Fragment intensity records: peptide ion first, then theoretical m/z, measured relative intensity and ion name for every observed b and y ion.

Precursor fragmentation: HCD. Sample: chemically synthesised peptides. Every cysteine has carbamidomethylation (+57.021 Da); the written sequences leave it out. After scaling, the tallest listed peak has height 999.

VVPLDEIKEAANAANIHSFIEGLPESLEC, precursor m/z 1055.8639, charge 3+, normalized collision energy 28
179.048 470 y1
199.144 97 b2
296.197 63 b3
308.091 253 y2
421.175 66 y3
508.207 91 y4
734.303 999 y6
766.435 79 b7
893.478 103 b17^2
936.994 52 b18^2
1010.529 79 b19^2
1023.572 73 b9
1067.071 84 b20^2
1094.609 42 b10
1131.592 82 b21^2
1160.103 138 b22^2
1216.645 293 b23^2
1257.121 37 y23^2
1321.642 33 y24^2
1329.692 61 b25^2
1350.726 57 b13
1484.224 40 y27^2

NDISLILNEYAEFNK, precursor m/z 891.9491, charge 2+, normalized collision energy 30
147.113 61 y1
230.077 815 b2
261.156 176 y2
343.161 715 b3
408.224 312 y3
430.193 297 b4
537.267 276 y4
543.277 246 b5
608.304 279 y5
656.361 146 b6
769.445 33 b7
771.367 283 y6
900.410 154 y7
1012.531 39 b9
1014.453 615 y8
1127.537 999 y9
1240.621 651 y10
1353.705 261 y11
1440.737 658 y12
1553.821 53 y13

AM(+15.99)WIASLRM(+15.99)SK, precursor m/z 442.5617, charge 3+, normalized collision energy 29
147.113 194 y1
219.080 410 b2
234.145 21 y2
369.202 106 y6^2
381.180 22 y3
404.721 490 y7^2
405.159 55 b3
461.263 637 y8^2
537.281 62 y4
554.303 838 y9^2
627.820 81 y10^2
650.365 69 y5
737.397 260 y6
808.435 999 y7
921.519 188 y8

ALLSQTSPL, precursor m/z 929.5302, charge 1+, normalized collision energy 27
185.128 376 b2
229.155 999 y2
298.213 488 b3
316.187 318 y3
385.245 563 b4
417.234 101 y4
513.303 371 b5
545.293 165 y5
614.351 569 b6
632.325 184 y6
701.383 616 b7
745.409 45 y7